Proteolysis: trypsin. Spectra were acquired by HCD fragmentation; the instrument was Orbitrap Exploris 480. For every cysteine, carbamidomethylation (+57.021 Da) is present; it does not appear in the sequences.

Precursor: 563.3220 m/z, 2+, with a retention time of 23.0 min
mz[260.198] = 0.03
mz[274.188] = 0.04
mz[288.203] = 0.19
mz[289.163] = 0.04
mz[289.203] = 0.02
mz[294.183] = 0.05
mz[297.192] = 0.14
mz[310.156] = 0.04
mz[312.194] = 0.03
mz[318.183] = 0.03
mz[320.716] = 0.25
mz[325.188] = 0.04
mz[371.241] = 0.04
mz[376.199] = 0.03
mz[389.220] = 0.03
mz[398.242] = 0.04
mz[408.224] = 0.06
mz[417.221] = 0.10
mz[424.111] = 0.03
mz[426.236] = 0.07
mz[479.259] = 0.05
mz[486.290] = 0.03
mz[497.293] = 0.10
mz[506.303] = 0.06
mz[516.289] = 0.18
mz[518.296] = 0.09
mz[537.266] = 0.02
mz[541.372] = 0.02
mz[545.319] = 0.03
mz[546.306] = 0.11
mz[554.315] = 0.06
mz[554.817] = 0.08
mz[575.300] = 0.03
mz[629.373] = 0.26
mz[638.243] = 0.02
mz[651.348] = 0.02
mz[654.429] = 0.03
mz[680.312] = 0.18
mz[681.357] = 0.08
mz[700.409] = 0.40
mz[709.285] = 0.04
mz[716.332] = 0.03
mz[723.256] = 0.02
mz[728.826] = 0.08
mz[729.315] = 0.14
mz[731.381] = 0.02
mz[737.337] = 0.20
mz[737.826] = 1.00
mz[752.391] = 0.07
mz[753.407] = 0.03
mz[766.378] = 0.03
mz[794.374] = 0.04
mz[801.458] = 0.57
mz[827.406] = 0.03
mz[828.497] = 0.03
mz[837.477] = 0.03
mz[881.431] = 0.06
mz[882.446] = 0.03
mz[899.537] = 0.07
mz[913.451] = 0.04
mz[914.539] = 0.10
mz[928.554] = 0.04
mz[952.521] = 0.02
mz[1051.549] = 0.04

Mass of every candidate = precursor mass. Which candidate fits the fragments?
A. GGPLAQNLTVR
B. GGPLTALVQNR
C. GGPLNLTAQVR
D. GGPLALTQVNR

B
b and y ions matched to peaks: 5 for A, 11 for B, 5 for C and 7 for D.

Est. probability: 99%
Assignments: 289.163: y2, 294.183: int(PLT-H2O), 297.192: a4, 312.194: int(PLT), 325.188: b4, 398.242: a5, 408.224: b5-H2O, 417.221: y3, 426.236: b5, 479.259: b6-H2O, 497.293: y9-H2O^2, 506.303: y9^2, 516.289: y4, 554.315: precursor-H2O^2, 554.817: precursor-H2O^2 isotope, 629.373: y5, 700.409: y6, 801.458: y7, 837.477: b9, 914.539: y8